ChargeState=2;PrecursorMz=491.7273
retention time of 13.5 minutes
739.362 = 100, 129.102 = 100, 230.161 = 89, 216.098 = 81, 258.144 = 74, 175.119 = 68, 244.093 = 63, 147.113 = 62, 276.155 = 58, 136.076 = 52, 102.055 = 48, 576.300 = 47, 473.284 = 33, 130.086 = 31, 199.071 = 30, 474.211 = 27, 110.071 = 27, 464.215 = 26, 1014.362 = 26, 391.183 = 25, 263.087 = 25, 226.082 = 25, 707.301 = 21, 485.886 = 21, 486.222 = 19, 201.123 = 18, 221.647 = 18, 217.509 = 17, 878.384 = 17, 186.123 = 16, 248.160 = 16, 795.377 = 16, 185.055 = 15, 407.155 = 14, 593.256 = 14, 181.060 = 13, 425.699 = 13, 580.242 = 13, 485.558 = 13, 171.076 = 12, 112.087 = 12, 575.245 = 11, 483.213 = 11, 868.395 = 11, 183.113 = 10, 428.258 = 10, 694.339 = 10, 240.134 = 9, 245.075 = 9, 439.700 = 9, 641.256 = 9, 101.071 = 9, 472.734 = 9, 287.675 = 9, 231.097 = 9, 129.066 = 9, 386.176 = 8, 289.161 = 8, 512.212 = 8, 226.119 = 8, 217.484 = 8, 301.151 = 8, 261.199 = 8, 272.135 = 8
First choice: NEYGKDEK
How sure: secure, 99%
Formula: C41H63N11O17; Matched intensity: 56%; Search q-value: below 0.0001; Source protein: BDNF/NT-3 growth factors receptor (NTRK2, Q16620); Order taken from the database: G4-K5
Fragment assignments: 102.055: Imm-E; 129.102: y(1)-H2O; 130.086: y(1)-NH3; 136.076: Imm-Y; 147.113: y(1); 186.123: int GK; 216.098: a(2); 226.082: b(2)-H2O; 244.093: b(2); 245.075: int DE; 258.144: y(2)-H2O; 276.155: y(2); 301.151: int GKD; 391.183: y(3); 407.155: b(3); 425.699: y(7)-H2O++; 464.215: int YGKD; 483.213: parent-NH3++; 575.245: b(5)-NH3; 576.300: y(5); 707.301: b(6); 739.362: y(6); 868.395: y(7)

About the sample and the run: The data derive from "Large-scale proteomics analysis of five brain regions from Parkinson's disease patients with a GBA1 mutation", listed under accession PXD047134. Sample from Homo sapiens. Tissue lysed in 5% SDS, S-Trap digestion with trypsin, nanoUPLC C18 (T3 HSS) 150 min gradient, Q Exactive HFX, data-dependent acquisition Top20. Recorded for this sample: material: brain tissue; clinical group: idiopathic Parkinson's disease. Digested with trypsin. Ions fragmented via HCD.